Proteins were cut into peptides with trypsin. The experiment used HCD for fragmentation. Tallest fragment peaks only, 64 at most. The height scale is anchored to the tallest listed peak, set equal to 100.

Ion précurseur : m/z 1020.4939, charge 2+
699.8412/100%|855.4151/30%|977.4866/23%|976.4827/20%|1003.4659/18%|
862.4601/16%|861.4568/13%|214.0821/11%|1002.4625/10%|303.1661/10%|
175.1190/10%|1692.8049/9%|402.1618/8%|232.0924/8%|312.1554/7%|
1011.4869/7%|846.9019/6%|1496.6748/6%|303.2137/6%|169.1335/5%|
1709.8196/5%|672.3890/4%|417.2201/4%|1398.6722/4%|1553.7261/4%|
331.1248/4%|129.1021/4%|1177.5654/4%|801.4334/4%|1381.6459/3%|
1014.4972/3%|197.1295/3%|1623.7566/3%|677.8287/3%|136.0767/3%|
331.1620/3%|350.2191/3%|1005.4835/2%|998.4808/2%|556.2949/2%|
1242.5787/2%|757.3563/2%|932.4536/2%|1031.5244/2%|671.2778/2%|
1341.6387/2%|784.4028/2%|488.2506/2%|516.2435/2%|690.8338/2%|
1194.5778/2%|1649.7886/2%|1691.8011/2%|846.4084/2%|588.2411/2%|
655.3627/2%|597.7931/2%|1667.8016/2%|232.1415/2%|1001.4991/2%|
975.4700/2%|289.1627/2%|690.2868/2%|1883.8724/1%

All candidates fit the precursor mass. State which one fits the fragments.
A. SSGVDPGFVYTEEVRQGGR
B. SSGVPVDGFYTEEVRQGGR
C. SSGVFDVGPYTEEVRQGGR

B fits best.

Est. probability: 99%
Explained peaks: 699.8412 [y12^2], 855.4151 [y15^2], 214.0821 [b3-H2O], 303.1661 [a4], 175.1190 [y1], 1692.8049 [y15-NH3], 232.0924 [b3], 312.1554 [int. PVD], 1011.4869 [parent-H2O^2], 846.9019 [y15-NH3^2], 1496.6748 [y13-NH3], 169.1335 [int. VP-CO], 1709.8196 [y15], 672.3890 [y6], 417.2201 [y4], 1398.6722 [y12], 1177.5654 [y10-NH3], 801.4334 [y7], 1381.6459 [y12-NH3], 1014.4972 [y9-NH3], 197.1295 [int. VP], 1623.7566 [b15], 136.0767 [immonium Y], 331.1620 [b4], 556.2949 [y5-NH3], 757.3563 [y13^2], 1031.5244 [y9], 1341.6387 [y11], 784.4028 [y7-NH3], 516.2435 [int. PVDGF], 690.8338 [y12-H2O^2], 1194.5778 [y10], 1691.8011 [y15-H2O], 846.4084 [b9], 655.3627 [y6-NH3], 597.7931 [y10^2], 232.1415 [y2], 289.1627 [y3]